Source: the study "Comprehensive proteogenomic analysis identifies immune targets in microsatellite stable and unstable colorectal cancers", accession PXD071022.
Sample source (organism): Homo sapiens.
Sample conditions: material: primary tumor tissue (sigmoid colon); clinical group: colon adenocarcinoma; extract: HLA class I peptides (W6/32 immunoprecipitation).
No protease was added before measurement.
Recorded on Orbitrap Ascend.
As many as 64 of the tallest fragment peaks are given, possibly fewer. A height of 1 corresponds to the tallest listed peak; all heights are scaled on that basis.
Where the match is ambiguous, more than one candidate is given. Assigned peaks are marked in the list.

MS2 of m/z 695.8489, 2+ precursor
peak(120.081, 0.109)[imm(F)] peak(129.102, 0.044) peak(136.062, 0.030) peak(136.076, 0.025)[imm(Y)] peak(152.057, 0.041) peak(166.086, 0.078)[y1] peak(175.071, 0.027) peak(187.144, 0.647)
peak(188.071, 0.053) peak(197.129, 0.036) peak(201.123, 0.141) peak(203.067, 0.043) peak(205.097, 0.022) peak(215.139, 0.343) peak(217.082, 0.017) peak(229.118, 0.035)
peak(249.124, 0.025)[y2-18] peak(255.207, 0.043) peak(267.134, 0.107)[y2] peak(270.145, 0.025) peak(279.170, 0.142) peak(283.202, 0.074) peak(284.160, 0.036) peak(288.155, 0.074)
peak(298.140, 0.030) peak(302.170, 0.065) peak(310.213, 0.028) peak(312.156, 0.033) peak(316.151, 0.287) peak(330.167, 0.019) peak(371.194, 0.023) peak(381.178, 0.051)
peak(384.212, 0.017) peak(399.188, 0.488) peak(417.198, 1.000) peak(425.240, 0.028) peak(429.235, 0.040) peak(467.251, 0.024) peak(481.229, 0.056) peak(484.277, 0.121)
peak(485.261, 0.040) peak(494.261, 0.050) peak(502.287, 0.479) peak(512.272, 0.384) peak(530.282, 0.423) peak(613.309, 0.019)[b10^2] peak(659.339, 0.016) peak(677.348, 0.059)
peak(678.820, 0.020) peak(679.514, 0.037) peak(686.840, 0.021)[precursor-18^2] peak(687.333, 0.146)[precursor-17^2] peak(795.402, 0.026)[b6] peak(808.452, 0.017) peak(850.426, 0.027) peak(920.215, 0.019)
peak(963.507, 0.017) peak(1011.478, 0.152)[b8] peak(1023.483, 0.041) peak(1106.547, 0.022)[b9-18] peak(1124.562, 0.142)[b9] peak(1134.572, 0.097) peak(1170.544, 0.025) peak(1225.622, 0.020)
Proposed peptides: {"KFVQYETDLTF": "90%"}
Elemental formula: C66H95N13O20
Error: +1.2 ppm
Cleavages seen: 4 of 10
Source protein: Sarcoplasmic/endoplasmic reticulum calcium ATPase 3 (ATP2A3, Q93084)
Order not fixed by the main ion series: K1-E6, T7-D8